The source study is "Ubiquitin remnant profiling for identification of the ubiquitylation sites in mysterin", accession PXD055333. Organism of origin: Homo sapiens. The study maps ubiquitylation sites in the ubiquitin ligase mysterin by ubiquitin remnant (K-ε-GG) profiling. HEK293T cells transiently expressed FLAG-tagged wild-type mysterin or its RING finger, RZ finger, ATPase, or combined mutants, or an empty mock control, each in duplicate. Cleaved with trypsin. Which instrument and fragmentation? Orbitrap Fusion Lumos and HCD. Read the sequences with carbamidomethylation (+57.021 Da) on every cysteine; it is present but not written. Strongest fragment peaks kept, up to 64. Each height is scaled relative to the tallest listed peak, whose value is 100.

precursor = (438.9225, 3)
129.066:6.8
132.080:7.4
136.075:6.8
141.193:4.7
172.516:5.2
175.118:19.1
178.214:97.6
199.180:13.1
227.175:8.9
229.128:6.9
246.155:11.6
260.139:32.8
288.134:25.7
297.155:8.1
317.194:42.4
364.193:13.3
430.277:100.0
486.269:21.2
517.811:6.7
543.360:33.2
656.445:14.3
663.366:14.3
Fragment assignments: 175.118 is y1 +R, 246.155 is y2 +A, 317.194 is y3 +A, 430.277 is y4 +L, 543.360 is y5 +L, 656.445 is y6 +L, 288.134 is b2 +TW, 229.128 is y2-NH3, 260.139 is a2, 199.180 is LL-CO internal, 227.175 is LL internal
Candidate: TWEK[+114.0429]LLLAAR, almost certain, 99%
Chemical formula: C60H99N17O16 | Monoisotopic mass: 1313.7456 Da | Explained intensity: 62% | Cleavages seen: 7 of 9 | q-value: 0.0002 | Observed mass: 1313.746 Da | Order not fixed by the main ion series: T1-W2, E3-K4